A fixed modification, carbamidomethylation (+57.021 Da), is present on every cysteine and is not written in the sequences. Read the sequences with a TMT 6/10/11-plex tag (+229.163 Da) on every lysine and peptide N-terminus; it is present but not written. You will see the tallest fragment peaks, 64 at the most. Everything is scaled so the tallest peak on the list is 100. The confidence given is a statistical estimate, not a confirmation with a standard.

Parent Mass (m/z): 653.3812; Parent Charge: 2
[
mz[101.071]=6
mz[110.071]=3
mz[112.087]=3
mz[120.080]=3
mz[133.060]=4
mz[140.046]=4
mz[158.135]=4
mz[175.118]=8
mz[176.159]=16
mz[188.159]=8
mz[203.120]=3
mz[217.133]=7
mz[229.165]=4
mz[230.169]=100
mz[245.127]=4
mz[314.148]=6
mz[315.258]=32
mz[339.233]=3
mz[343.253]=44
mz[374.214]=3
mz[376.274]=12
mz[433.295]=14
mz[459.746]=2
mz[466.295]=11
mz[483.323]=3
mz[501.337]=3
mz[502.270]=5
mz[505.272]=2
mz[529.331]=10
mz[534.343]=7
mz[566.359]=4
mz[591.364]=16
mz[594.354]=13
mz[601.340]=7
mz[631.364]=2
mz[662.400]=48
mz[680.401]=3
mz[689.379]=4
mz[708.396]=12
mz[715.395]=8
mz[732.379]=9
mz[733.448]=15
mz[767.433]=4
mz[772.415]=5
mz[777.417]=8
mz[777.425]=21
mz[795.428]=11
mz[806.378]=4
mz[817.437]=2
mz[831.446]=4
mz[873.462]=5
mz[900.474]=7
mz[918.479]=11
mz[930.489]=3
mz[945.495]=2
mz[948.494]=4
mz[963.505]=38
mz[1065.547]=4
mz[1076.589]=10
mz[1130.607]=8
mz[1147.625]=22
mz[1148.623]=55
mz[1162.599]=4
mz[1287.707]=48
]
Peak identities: y1 = 376.274 | y2 = 433.295 | y3 = 534.343 | y4 = 591.364 | y5 = 662.400 | y6 = 777.425 | y7 = 963.505 | b1 = 343.253 | b2 = 529.331 | b4 = 715.395 | b5 = 772.415 | b6 = 873.462 | b7 = 930.489 | y7-H2O = 945.495 | a1 = 315.258 | a2 = 501.337 | intact tag = 230.169
Top hit: IWDAGTGK, 99%
Intensity explained: 49% | Bond coverage: 7 of 7 | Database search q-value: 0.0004 | Protein: Dynein assembly factor with WD repeat domains 1 (NEMVEDRAFT_v1g237381, A7SN68) | Location: 287-294 | Measured neutral mass: 1304.748 Da

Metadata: The sample was sourced from Nematostella vectensis. Recorded for this sample: material: decellularized mesoglea (extracellular matrix). The peptides come from proteins digested with trypsin. Data were collected on Q Exactive.